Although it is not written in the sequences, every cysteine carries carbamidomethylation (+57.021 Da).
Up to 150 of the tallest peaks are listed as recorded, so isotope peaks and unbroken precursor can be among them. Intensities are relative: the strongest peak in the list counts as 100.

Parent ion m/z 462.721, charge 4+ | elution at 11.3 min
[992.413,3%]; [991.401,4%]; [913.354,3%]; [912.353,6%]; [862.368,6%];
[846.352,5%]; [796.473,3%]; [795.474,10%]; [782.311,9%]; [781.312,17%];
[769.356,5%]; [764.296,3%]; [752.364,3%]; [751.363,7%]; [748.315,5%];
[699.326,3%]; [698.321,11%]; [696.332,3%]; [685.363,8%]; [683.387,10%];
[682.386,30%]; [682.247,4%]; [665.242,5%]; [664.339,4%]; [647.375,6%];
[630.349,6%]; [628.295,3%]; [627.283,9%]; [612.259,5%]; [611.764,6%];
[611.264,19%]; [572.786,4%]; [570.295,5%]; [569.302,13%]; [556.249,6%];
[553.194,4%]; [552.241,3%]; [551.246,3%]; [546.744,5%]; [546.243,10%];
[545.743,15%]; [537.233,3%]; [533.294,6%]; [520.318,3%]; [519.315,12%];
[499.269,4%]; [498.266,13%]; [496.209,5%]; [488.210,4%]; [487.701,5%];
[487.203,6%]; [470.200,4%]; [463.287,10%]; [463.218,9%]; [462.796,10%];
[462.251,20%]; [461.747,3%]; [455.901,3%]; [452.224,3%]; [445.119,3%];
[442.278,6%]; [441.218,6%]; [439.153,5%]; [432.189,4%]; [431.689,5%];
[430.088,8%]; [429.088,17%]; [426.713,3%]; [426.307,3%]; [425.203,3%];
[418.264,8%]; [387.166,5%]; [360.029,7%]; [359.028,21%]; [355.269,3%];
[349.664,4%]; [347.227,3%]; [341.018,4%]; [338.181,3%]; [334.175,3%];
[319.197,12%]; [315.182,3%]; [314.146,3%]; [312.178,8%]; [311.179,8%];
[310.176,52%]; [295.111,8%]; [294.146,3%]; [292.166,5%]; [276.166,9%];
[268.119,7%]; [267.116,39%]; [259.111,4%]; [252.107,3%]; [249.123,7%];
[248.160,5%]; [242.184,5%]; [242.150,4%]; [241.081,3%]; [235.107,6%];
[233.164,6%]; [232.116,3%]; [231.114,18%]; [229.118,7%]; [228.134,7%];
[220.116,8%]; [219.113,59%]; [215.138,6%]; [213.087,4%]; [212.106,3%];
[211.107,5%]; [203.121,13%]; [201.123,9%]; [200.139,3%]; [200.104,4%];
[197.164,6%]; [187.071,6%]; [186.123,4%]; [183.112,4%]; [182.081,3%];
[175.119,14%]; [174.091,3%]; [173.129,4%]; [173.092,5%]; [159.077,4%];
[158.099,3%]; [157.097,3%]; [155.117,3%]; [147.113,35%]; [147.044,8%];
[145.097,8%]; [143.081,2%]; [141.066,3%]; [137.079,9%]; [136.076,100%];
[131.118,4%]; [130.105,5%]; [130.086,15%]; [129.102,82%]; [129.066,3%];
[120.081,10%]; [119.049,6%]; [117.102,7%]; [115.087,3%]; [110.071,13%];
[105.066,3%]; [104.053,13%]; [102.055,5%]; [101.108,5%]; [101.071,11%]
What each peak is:
175.119  y1
312.178  y2
441.218  y3
556.249  y4
627.283  y5
314.146  y5++
698.321  y6
349.664  y6++
769.356  y7
228.134  b2
664.339  b6
212.106  y3-H2O++
211.107  b2-NH3
200.139  a2
101.071  imm Q
102.055  imm E
110.071  imm H
699.326  y6 iso1
Sequence: VQADIHDTQAAAADEHR
How sure: highly likely
Share of listed intensity explained: 9%
Protein's organism: Homo sapiens
Precursor neutral mass: 1846.855 Da

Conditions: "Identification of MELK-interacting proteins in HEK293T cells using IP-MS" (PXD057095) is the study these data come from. The sample is from Homo sapiens. Experimental condition: strain: HEK293T; material: cell lysate; extract: anti-FLAG immunoprecipitate, 3×FLAG peptide eluate; time: 48 h after transfection. The proteins underwent trypsin digestion. Fragmentation: HCD; instrument: Q Exactive HF.